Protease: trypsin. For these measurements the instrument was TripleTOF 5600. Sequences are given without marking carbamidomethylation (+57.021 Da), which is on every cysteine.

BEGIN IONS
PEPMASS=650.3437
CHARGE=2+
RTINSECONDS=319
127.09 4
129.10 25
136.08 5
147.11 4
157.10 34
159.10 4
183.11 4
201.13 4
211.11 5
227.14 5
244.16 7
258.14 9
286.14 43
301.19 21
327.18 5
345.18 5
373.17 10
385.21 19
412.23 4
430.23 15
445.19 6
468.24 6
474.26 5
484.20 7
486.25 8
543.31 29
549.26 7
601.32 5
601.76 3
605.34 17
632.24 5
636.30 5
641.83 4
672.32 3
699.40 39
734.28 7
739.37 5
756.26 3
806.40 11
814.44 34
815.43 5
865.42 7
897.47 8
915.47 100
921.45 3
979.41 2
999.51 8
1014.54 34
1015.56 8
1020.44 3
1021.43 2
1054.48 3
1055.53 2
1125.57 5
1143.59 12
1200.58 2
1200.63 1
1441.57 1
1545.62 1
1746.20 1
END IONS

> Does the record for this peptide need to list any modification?
No.

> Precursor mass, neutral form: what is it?
1298.673 Da, obtained as 2 × (m/z − 1.00728).

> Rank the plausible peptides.
GVEVTDGVIEGPK (very strong, 99%)

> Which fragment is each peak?
915.47 (y9) | 286.14 (b3) | 699.40 (y7) | 157.10 (b2) | 814.44 (y8) | 1014.54 (y10) | 543.31 (y5) | 129.10 (a2) | 301.19 (y3) | 385.21 (b4) | 430.23 (y4) | 1143.59 (y11) | 373.17 (internal-VTDG) | 486.25 (b5) | 897.47 (y9-H2O) | 999.51 (b10) | 244.16 (y2) | 445.19 (internal-EVTD) | 227.14 (y2-NH3) | 1125.57 (y11-H2O) | 739.37 (b8-H2O) | 147.11 (y1) | 641.83 (precursor-NH3++)

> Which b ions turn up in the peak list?
b2, b3, b4, b5 and b10.

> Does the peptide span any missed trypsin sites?
No missed sites.

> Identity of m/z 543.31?
You are looking at y5 at m/z 543.31, which corresponds to the last 5 residues (IEGPK), charge 1+.

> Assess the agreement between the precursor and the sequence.
The expected m/z is 650.3432, making the error +0.8 ppm.